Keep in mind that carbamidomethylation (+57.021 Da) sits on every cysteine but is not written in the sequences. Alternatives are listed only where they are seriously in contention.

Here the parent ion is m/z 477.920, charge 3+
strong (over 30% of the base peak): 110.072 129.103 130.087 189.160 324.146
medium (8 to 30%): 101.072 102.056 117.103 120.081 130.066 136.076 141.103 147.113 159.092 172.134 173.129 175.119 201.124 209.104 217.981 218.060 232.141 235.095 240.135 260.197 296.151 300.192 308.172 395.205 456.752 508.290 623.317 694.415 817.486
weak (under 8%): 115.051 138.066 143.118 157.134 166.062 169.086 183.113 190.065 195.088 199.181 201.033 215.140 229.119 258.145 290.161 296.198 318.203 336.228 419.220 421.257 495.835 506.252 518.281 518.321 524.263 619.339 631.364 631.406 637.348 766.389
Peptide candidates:
1. AHVLWTTDIYGR - 99%
Molecular formula: C66H98N18O18
Monoisotopic mass: 1430.7306 Da
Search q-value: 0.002
What each peak is: imm. H 110.072, y3 395.205, b3 308.172, imm. Y 136.076, b2 209.104, imm. W 159.092, y4 508.290, y1 175.119, y5 623.317, y2 232.141, b4 421.257, y8^2+ 506.252, b3-H2O 290.161

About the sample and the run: The specimen is from Homo sapiens. The sample: strain: U2OS; material: cells; treatment: MG132 (proteasome inhibitor); dose: 10 µM; time: 4 h; medium: DMEM with 10% fetal bovine serum; extract: diGly (K-ε-GG) antibody enrichment; fraction: pool P1. The protein sample was treated with trypsin for digestion. Acquired on Q Exactive with HCD.